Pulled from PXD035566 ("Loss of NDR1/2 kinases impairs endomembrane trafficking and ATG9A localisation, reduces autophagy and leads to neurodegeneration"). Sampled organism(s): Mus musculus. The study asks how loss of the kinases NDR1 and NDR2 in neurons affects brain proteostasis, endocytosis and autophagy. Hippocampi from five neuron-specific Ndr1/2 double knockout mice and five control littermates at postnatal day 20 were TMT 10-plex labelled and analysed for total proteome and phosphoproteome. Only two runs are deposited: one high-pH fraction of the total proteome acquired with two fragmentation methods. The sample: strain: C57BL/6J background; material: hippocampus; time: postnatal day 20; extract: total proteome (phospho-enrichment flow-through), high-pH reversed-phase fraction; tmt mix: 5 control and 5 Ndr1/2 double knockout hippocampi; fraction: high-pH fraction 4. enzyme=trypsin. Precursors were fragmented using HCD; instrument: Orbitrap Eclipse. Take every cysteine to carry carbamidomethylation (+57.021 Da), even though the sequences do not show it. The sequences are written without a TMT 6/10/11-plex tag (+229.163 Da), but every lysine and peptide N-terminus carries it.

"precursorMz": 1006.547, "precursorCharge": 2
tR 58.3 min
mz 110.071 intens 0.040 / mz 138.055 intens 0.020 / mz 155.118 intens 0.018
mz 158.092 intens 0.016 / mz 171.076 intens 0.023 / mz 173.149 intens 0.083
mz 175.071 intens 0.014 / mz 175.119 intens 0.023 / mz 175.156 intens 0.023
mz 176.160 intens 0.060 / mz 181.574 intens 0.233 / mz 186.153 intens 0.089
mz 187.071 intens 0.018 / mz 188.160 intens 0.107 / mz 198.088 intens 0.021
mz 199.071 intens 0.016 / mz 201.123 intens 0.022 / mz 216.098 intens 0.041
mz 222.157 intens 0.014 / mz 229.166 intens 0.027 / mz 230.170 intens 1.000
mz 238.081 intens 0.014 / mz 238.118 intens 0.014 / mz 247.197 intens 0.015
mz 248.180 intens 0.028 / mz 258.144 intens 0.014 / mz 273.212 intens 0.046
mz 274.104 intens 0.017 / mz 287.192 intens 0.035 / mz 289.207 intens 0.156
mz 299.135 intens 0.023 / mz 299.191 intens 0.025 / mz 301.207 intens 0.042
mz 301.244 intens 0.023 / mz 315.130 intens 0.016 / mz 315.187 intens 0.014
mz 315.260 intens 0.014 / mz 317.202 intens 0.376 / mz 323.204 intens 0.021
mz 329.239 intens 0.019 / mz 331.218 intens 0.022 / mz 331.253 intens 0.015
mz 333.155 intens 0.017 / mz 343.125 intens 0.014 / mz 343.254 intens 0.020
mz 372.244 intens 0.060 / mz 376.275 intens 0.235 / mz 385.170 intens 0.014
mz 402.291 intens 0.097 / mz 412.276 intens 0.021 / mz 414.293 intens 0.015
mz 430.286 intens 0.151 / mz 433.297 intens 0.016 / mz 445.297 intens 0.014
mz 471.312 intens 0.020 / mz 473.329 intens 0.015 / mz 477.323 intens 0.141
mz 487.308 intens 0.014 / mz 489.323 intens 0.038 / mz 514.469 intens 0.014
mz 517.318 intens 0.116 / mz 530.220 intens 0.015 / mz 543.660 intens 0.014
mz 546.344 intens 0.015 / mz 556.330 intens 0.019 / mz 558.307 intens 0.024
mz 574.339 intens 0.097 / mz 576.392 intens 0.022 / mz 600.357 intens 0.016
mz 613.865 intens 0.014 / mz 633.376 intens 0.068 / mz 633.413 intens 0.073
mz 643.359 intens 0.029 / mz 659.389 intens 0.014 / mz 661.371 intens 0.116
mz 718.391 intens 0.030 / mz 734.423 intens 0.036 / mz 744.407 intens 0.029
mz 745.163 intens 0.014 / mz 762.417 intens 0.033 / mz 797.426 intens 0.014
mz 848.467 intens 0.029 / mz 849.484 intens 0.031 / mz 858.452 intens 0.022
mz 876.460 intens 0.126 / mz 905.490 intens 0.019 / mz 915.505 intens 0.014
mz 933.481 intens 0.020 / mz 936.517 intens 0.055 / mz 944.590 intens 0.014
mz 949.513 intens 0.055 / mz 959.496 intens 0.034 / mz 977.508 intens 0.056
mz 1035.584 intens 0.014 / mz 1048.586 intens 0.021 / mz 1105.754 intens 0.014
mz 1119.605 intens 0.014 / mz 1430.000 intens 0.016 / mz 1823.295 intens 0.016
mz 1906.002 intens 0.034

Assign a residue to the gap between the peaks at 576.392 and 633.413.
The difference is 57.021, which corresponds to glycine (G), residue mass 57.021.

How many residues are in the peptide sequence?
The peptide is 16 residues long.

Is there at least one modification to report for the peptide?
No, there is none to report.

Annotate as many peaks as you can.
{"376.275": "y1", "477.323": "y2", "576.392": "y3", "633.413": "y4", "849.484": "y6", "936.517": "y7", "1035.584": "y8", "317.202": "b1", "430.286": "b2", "517.318": "b3", "574.339": "b4", "661.371": "b5", "762.417": "b6", "876.460": "b7", "977.508": "b8", "1119.605": "y9-NH3", "412.276": "b2-H2O", "556.330": "b4-H2O", "643.359": "b5-H2O", "744.407": "b6-H2O", "858.452": "b7-H2O", "959.496": "b8-H2O", "289.207": "a1", "402.291": "a2", "489.323": "a3", "546.344": "a4", "633.376": "a5", "734.423": "a6", "848.467": "a7", "949.513": "a8", "175.071": "internal SS", "187.071": "internal EG", "198.088": "internal TN-H2O", "201.123": "internal LS", "216.098": "internal TN", "258.144": "internal LSG", "274.104": "internal SEG", "230.170": "tag ion"}

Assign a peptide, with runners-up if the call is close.
* SLSGSTNTVSSEGVTK: secure, 99%

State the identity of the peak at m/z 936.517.
You are looking at y7 at m/z 936.517, which corresponds to the last 7 residues (SSEGVTK), charge 1+.

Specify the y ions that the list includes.
y1, y2, y3, y4, y6, y7 and y8.